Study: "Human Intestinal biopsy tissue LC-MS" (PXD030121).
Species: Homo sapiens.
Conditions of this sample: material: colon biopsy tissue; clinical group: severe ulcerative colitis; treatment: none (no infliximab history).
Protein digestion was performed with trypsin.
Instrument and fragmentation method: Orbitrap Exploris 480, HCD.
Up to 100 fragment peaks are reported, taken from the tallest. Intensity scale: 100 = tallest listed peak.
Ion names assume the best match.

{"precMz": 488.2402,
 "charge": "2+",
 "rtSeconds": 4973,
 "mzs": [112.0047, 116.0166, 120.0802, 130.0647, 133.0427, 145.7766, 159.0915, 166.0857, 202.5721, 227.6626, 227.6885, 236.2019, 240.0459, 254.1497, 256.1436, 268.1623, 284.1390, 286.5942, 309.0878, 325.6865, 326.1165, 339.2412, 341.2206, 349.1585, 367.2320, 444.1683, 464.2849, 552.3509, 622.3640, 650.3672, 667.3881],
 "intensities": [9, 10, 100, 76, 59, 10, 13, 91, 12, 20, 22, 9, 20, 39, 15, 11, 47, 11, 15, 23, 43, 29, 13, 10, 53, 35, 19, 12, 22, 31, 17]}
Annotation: 166.0857 y1, 326.1165 y2, 268.1623 b3, 367.2320 b4, 464.2849 b5, 650.3672 b6, 254.1497 PGV internal, 256.1436 PW-CO internal, 284.1390 PW internal, 444.1683 PWC(cam) internal, 120.0802 imm. F, 133.0427 imm. C(cam), 159.0915 imm. W
Sequences that fit:
#1 IPGVPWC(cam)F - high
Modified residues: carbamidomethylation on C7
Precursor error: -2.6 ppm
Share of listed intensity explained: 62%
Bonds covered: 5 of 7
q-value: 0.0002
Protein's organism: Homo sapiens